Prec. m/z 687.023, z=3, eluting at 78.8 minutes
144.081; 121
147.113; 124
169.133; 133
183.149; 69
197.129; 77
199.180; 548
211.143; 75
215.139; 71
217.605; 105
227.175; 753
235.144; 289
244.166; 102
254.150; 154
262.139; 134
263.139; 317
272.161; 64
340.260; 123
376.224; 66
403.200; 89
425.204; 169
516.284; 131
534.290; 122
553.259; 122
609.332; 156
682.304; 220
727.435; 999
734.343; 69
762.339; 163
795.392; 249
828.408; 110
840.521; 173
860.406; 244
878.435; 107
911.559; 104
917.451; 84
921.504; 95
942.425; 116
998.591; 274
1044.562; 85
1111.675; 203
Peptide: LILPVGPAGGNQM[+15.9949]LEQYDK
Est. probability: 99%
Chemical formula: C91H147N23O29S; Bond coverage: 10 of 18; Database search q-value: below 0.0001; Residues the ladder does not order: P4-V5, G6-Q12
Assignments: 147.113 is y1; 169.133 is int. PV-CO; 183.149 is int. LP-CO; 197.129 is int. PV; 199.180 is a2; 211.143 is int. LP; 227.175 is b2; 254.150 is int. PVG; 262.139 is y2; 340.260 is b3; 425.204 is y3; 553.259 is y4; 682.304 is y5; 762.339 is y14²⁺; 795.392 is y6; 828.408 is y16-CH4SO²⁺; 860.406 is y16²⁺; 942.425 is y7
Another precursor seems to contribute: YVISAIPPTLTAK (2+, m/z 687.41): 263.139 is b2; 376.224 is b3; 534.290 is b5; 727.435 is y7; 840.521 is y8; 911.559 is y9; 998.591 is y10; 1111.675 is y11

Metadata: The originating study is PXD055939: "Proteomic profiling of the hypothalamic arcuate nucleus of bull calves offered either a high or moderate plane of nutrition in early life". Sample species: Bos taurus. Experimental condition: material: hypothalamic arcuate nucleus. Protease used: trypsin. Acquired on Q Exactive HF with HCD.